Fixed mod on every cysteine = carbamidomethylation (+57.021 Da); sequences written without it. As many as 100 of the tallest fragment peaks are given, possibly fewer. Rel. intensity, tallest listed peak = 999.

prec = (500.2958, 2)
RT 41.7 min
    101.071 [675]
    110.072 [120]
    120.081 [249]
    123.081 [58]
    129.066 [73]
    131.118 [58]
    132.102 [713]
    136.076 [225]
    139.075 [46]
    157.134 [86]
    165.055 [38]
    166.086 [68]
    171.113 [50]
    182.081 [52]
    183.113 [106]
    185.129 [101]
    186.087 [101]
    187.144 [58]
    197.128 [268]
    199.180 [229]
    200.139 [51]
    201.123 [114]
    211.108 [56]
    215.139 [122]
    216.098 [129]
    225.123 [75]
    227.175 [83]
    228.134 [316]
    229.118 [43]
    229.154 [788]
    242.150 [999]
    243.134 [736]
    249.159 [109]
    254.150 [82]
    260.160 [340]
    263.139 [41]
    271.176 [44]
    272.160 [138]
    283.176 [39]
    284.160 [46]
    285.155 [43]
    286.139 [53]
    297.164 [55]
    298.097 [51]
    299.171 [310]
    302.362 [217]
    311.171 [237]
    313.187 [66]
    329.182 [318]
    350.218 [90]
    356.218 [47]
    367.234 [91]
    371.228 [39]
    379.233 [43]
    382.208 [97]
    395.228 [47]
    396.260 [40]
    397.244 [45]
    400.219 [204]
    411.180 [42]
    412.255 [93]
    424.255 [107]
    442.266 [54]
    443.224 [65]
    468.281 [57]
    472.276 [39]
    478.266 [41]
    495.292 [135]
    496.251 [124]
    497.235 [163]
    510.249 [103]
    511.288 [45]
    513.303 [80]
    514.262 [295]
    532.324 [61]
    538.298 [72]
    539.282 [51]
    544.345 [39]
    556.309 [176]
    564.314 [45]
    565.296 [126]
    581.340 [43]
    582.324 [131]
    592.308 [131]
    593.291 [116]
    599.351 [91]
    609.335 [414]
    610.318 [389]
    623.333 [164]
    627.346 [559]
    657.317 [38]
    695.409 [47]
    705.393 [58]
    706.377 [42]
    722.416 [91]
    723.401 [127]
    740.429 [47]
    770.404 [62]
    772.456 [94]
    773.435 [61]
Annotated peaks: y2-H2O at 242.150, y2-NH3 at 243.134, y1 at 132.102, immonium Q at 101.071, b6 at 627.346, b6-H2O at 609.335, b6-NH3 at 610.318, y2 at 260.160, b3 at 329.182, b2 at 228.134, internal-LNA at 299.171, b3-H2O at 311.171, internal-TLNA at 400.219, b5 at 556.309, b7-NH3 at 723.401, b4-H2O at 424.255, y7 at 772.456, internal-LNAL at 412.255, b7-H2O at 722.416, a6 at 599.351, b5-H2O at 538.298, internal-ALQ at 313.187, internal-NTLN at 443.224, b2-NH3 at 211.108, b4 at 442.266, b5-NH3 at 539.282, a2 at 200.139, b7 at 740.429, y3-NH3 at 356.218
Sequence: INTLNALQL
Chance of being right: 0.99
Mods: none
Chemical formula: C44H78N12O14
Calculated mass: 998.5760 Da
Precursor mass error: +1.0 ppm
Explained intensity: 52%
Termini: one end was not made by the enzyme
Residues the ladder does not order: I1-N2

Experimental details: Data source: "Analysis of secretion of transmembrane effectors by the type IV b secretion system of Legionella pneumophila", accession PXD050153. In terms of species, the sample is from Legionella pneumophila. The study asks how transmembrane-domain effectors of Legionella pneumophila are secreted by the type IVb (Dot/Icm) secretion system. Bacterial crude membranes were separated on a sucrose density gradient into 12 fractions, and fractions were analysed by in-gel digestion and LC-MS/MS to profile effector localisation. Some inner membrane samples were urea-extracted before analysis. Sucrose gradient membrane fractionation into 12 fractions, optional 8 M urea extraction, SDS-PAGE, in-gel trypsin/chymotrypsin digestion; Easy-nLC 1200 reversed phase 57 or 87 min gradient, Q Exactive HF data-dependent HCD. The enzyme used for digestion was trypsin. These are HCD spectra.